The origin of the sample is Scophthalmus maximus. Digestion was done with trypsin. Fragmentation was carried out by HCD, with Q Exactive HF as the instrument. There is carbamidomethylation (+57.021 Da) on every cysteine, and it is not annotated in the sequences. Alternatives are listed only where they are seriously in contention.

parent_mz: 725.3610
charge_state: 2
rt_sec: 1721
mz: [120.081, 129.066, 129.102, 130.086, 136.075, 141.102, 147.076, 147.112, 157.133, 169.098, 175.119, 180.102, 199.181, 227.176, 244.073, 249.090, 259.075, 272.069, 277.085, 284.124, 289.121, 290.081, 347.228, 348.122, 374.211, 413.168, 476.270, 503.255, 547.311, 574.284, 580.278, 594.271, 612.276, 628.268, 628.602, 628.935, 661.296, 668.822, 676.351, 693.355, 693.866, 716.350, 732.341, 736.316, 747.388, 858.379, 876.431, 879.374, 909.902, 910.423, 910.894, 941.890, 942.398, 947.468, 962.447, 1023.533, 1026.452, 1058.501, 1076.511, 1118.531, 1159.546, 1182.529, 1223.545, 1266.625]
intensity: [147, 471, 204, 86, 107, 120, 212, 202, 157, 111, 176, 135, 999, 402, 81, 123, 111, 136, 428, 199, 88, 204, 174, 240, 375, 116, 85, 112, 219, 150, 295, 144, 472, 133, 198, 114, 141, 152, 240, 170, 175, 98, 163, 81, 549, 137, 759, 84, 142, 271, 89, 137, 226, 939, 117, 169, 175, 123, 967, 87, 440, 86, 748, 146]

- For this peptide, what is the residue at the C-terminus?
  Lysine, K.

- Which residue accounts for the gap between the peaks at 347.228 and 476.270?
  The residue matching the gap of 129.042 is glutamate (E), residue mass 129.043.

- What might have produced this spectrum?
  LIM(ox)EAEAEAESIK (confident)

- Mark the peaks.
  129.102: y1-H2O+ | 130.086: y1-NH3+ | 147.112: y1+ | 199.181: a2+ | 227.176: b2+ | 249.090: internal M(ox)E-CO | 259.075: internal M(ox)E-H2O | 277.085: internal M(ox)E | 347.228: y3+ | 348.122: internal M(ox)EA | 374.211: b3+ | 476.270: y4+ | 503.255: b4+ | 547.311: y5+ | 580.278: y11-CH4SO++ | 612.276: y11++ | 668.822: y12++ | 676.351: y6+ | 716.350: prec-H2O++ | 747.388: y7+ | 876.431: y8+ | 947.468: y9+ | 1058.501: y10-H2O+ | 1076.511: y10+ | 1159.546: y11-CH4SO+ | 1223.545: y11+
Looks chimeric with: ECPADECGAGVFM(ox)ASHFDR (3+), giving 175.119: y1+ | 290.081: b2+ | 732.341: y6+ | 879.374: y7+ | 1026.452: y8+ | 1182.529: y10+